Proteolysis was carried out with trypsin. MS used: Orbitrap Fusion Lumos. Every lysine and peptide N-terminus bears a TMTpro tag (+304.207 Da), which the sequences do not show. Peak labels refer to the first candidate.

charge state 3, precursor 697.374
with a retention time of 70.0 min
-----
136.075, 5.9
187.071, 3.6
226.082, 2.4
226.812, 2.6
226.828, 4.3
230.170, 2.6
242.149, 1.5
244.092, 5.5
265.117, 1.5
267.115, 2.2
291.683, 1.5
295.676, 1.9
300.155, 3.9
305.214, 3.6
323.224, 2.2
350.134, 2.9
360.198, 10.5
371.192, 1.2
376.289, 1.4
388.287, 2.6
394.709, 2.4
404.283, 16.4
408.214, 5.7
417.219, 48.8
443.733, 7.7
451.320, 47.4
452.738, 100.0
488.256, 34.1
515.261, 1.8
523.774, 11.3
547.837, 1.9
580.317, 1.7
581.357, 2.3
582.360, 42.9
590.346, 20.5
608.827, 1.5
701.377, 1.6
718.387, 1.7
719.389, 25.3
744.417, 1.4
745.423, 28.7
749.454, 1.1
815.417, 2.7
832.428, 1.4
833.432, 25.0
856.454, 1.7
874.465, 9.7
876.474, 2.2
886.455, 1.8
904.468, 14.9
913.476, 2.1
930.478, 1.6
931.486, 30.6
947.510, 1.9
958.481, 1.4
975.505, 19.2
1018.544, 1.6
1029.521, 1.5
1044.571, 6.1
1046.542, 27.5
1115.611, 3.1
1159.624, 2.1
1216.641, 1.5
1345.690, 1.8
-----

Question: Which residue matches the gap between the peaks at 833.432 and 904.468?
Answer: Spacing 71.036 -> alanine (A), residue mass 71.037.

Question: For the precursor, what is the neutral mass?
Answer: Neutral mass: 2089.100 Da; formula: (m/z − 1.00728) × 3.

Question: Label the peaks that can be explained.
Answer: 451.320 (y1 +K), 582.360 (y2 +M), 291.683 (y2++), 745.423 (y3 +Y), 874.465 (y4 +E), 931.486 (y5 +G), 1044.571 (y6 +L), 1115.611 (y7 +A), 404.283 (b1 +V), 590.346 (b3 +GE), 719.389 (b4 +E), 833.432 (b5 +N), 904.468 (b6 +A), 975.505 (b7 +A), 1046.542 (b8 +A), 1159.624 (b9 +L), 1216.641 (b10 +G), 1345.690 (b11 +E), 856.454 (y4-H2O), 913.476 (y5-H2O), 701.377 (b4-H2O), 886.455 (b6-H2O), 958.481 (b7-NH3), 1029.521 (b8-NH3), 376.289 (a1), 876.474 (a6), 947.510 (a7), 1018.544 (a8), 187.071 (int. GE), 226.082 (int. EN-H2O), 242.149 (int. ALG), 244.092 (int. EN), 300.155 (int. LGE), 350.134 (int. GEY), 371.192 (int. ALGE), 136.075 (immonium Y), 305.214 (intact tag)

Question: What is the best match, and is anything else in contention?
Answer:
1. VGEENAAALGEYMK - 0.99

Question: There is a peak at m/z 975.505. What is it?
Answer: Peak at m/z 975.505, assigned b7: the first 7 residues (VGEENAA), charge 1+.

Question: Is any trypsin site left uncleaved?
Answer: Zero missed sites.

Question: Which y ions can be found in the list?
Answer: y1, y2, y3, y4, y5, y6 and y7.

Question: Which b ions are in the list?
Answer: b1, b3, b4, b5, b6, b7, b8, b9, b10 and b11.